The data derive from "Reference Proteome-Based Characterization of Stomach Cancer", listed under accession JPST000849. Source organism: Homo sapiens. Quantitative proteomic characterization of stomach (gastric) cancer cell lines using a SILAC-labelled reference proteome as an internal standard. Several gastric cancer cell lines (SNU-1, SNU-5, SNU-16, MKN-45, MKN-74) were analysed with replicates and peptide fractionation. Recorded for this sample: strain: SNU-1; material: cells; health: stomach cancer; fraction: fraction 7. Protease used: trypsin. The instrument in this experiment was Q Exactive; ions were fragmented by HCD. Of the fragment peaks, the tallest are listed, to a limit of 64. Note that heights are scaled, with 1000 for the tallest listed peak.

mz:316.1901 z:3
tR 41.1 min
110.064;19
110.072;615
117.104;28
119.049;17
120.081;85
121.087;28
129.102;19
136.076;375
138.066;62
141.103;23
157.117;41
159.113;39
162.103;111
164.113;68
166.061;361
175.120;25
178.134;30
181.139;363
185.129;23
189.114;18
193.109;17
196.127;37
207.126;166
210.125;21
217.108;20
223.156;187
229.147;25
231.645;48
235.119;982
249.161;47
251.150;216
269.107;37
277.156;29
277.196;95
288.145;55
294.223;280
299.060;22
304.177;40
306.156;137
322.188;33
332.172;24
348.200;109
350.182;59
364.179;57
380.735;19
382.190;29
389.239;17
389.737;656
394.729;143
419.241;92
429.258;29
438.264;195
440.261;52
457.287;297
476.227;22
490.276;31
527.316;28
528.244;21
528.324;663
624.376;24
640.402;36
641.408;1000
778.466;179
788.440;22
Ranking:
#1 APHLAYLR[Label:13C(6)] (very strong, 99%)
Modifications: a heavy SILAC label on R8 | Monoisotopic mass: 945.5492 Da | Precursor error: -0.7 ppm | Matched intensity: 80% | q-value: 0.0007 | Residues the ladder does not order: none
Assignments: immonium H 110.072, immonium Y 136.076, a2 141.103, y1-NH3 164.113, y1 181.139, LA internal 185.129, PH-CO internal 207.126, b4²⁺ 210.125, HL-CO internal 223.156, y3²⁺ 229.147, PH internal 235.119, YL-CO internal 249.161, HL internal 251.150, YL internal 277.156, y2-NH3 277.196, b3-H2O 288.145, y2 294.223, b3 306.156, HLA internal 322.188, y6²⁺ 389.737, b4 419.241, y7²⁺ 438.264, y3-NH3 440.261, y3 457.287, b5 490.276, y4 528.324, y5-NH3 624.376, y5 641.408, y6 778.466